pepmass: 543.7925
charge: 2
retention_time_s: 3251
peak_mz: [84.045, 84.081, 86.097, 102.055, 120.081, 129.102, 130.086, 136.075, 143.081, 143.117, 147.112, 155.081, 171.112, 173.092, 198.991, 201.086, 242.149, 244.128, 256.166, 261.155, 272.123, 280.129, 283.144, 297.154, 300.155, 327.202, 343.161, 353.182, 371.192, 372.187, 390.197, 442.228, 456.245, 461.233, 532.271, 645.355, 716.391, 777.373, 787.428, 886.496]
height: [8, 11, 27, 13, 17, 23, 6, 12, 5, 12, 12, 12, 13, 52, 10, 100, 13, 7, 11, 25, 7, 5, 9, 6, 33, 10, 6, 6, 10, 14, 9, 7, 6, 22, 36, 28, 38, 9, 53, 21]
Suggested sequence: AEVAALAAENK
Certainty: 0.99
PTMs: none | Explained intensity: 87% | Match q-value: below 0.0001 | Source protein: ATP-dependent 6-phosphofructokinase subunit alpha (PFK1, P16861) | Residues: 977-987
Peak annotations:
147.112 y1+
261.155 y2+
390.197 y3+
461.233 y4+
532.271 y5+
645.355 y6+
716.391 y7+
787.428 y8+
886.496 y9+
201.086 b2+
300.155 b3+
371.192 b4+
442.228 b5+
129.102 y1-H2O+
130.086 y1-NH3+
244.128 y2-NH3+
372.187 y3-H2O+
353.182 b4-H2O+
173.092 a2+
143.081 int AA
143.117 int VA-CO
171.112 int VA
242.149 int VAA
256.166 int AAL
272.123 int AAE
327.202 int AALA
84.045 imm(E-H2O)
84.081 imm(K-NH3)
86.097 imm(L/I)
102.055 imm(E)

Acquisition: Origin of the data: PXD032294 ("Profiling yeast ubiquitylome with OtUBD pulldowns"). Sample: Saccharomyces cerevisiae. The digesting enzyme was trypsin. The instrument in this experiment was Q Exactive.